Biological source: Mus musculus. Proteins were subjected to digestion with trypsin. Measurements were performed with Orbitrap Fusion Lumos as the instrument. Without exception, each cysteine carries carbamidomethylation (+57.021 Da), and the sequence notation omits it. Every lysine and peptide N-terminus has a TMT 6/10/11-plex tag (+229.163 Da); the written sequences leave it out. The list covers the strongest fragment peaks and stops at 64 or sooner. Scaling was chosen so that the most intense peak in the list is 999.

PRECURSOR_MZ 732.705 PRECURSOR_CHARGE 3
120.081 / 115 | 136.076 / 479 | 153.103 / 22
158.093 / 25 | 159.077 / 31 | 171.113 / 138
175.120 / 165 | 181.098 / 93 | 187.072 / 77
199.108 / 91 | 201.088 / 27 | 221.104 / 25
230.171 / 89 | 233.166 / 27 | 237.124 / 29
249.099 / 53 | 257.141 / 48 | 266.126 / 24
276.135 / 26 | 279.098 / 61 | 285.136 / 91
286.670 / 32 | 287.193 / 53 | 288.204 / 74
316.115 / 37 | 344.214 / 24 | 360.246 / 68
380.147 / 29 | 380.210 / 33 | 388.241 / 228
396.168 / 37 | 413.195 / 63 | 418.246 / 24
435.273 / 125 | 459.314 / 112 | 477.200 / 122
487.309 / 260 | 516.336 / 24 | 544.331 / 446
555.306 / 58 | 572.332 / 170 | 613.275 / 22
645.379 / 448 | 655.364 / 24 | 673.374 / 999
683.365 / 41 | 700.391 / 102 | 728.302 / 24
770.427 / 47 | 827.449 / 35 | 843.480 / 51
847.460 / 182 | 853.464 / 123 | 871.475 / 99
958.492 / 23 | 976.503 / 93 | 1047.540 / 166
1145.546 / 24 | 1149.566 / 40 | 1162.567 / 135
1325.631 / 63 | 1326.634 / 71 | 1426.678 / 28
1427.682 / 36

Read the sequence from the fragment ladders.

A neutral mass of 2195.093 Da follows from the precursor at m/z 732.705 with charge 3+.

From a start of water plus a proton (19.018), the y ions read from the C-terminal end:
y1 175.120: +156.102 = R
y2 288.204: +113.084 = L/I
y3 435.273: +147.069 = F
y4 572.332: +137.059 = H
y5 700.391: +128.059 = Q
y6 847.460: +147.069 = F
y7 976.503: +129.043 = E
y8 1047.540: +71.037 = A
y9 1162.567: +115.027 = D
y10 1325.631: +163.064 = Y
y11 1426.678: +101.047 = T
Difference between MH+ and the last y ion: 769.42 = an unassigned stretch

With a proton (1.007) as the starting point, the b ladder from the N-terminus reads:
b1 287.193: +286.186 = G with the terminal +229.16
b2 388.241: +101.048 = T
b3 487.309: +99.068 = V
b4 544.331: +57.022 = G
b5 673.374: +129.043 = E
b6 770.427: +97.053 = P
b7 871.475: +101.048 = T
b9 1149.566: +278.091 = perhaps D + Y, or F + M, or M + M(+15.99) (order unknown)

Peptide: GTVGEPTYDAEFQHFLR | calculated mass: 2195.085 Da. These steps cannot tell L from I.

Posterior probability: 0.99
Labelled peaks: {"imm. F": 120.081, "imm. Y": 136.076, "y1-NH3+": 158.093, "int. GE-CO": 159.077, "int. PT-CO": 171.113, "y1+": 175.120, "int. PT-H2O": 181.098, "int. GE": 187.072, "int. PT": 199.108, "int. AE": 201.088, "cleaved tag": 230.171, "int. HF-CO": 257.141, "int. QH": 266.126, "int. FQ": 276.135, "int. YD": 279.098, "int. HF": 285.136, "y4++": 286.670, "b1+": 287.193, "y2+": 288.204, "int. DAE": 316.115, "a2+": 360.246, "int. TYD": 380.147, "b2+": 388.241, "int. FQH": 413.195, "y3-NH3+": 418.246, "y3+": 435.273, "a3+": 459.314, "int. PTYD": 477.200, "b3+": 487.309, "a4+": 516.336, "b4+": 544.331, "y4-NH3+": 555.306, "y4+": 572.332, "a5+": 645.379, "b5-H2O+": 655.364, "b5+": 673.374, "y5-NH3+": 683.365, "y5+": 700.391, "b6+": 770.427, "a7+": 843.480, "y6+": 847.460, "b7-H2O+": 853.464, "b7+": 871.475, "y7-H2O+": 958.492, "y7+": 976.503, "y8+": 1047.540, "y9-NH3+": 1145.546, "b9+": 1149.566, "y9+": 1162.567, "y10+": 1325.631, "y10+ isotope": 1326.634, "y11+": 1426.678, "y11+ isotope": 1427.682}